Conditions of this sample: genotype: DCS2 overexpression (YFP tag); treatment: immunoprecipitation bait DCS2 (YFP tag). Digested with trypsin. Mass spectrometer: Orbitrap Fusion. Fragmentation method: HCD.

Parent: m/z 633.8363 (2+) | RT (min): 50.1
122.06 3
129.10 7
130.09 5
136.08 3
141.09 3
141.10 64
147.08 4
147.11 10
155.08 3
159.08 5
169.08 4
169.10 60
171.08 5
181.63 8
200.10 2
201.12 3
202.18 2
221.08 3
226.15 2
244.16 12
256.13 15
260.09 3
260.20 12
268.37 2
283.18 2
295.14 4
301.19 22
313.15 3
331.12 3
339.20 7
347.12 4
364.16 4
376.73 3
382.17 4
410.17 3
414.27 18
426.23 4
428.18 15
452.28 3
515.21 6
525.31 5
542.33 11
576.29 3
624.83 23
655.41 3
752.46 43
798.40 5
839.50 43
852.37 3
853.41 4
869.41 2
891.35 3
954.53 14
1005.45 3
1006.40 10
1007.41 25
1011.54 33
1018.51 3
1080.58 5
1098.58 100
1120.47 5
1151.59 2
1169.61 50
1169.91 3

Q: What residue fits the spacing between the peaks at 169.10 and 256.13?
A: The distance between the peaks is 87.03, which fits the residue mass of serine (S), 87.03.

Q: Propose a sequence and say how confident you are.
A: PASGDSPLQLGPK - near certain, 99%

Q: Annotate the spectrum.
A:
147.11: y(1)
244.16: y(2)
301.19: y(3)
414.27: y(4)
542.33: y(5)
655.41: y(6)
752.46: y(7)
376.73: y(7) 2+
839.50: y(8)
954.53: y(9)
1011.54: y(10)
1098.58: y(11)
1169.61: y(12)
169.10: b(2)
256.13: b(3)
313.15: b(4)
428.18: b(5)
515.21: b(6)
853.41: b(9)
129.10: y(1)-H2O
130.09: y(1)-NH3
226.15: y(2)-H2O
525.31: y(5)-NH3
295.14: b(4)-H2O
410.17: b(5)-H2O
141.10: a(2)
624.83: parent-H2O 2+
155.08: internal GP
159.08: internal AS
260.09: internal SGD
331.12: internal ASGD
339.20: internal PLQ
347.12: internal SGDS
426.23: internal SPLQ

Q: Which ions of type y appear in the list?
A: y1, y2, y3, y4, y5, y6, y7, y8, y9, y10, y11 and y12.

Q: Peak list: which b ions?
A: b2, b3, b4, b5, b6 and b9.

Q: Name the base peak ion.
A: That peak, m/z 1098.58, is y(11): the last 11 residues (SGDSPLQLGPK), charge 1+.